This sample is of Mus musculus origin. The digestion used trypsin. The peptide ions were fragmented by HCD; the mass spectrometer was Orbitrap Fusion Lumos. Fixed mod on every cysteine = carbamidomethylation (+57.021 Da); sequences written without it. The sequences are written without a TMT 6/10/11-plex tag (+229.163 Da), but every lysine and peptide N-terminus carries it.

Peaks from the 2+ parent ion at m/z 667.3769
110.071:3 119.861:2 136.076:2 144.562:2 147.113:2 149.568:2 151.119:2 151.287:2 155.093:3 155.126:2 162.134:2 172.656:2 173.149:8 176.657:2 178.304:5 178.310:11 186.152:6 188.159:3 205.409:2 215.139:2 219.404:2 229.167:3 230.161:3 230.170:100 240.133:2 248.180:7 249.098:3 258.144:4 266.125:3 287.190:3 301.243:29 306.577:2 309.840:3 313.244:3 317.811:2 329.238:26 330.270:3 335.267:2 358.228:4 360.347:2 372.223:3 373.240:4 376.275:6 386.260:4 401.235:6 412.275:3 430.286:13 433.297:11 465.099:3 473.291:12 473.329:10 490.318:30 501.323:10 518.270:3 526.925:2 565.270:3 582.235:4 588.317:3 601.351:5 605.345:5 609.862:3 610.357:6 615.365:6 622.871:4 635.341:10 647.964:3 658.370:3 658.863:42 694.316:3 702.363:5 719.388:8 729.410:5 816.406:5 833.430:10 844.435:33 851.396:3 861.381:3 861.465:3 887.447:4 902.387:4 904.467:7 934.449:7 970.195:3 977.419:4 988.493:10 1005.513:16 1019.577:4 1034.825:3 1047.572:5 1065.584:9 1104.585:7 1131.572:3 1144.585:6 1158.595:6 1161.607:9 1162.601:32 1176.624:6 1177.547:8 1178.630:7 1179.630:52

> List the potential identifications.
1. VTANNDKN [99%]

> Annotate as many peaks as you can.
490.318,y2
605.345,y3
719.388,y4
833.430,y5
904.467,y6
1005.513,y7
329.238,b1
430.286,b2
501.323,b3
615.365,b4
729.410,b5
844.435,b6
601.351,b7^2
473.291,y2-NH3
588.317,y3-NH3
702.363,y4-NH3
816.406,y5-NH3
887.447,y6-NH3
988.493,y7-NH3
412.275,b2-H2O
301.243,a1
473.329,a3
658.370,prec-H2O^2
658.863,prec-NH3^2
230.170,cleaved tag

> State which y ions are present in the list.
y2, y3, y4, y5, y6 and y7.

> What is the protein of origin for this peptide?
Filamin-A (Flna, Q8BTM8), residues 332 to 339.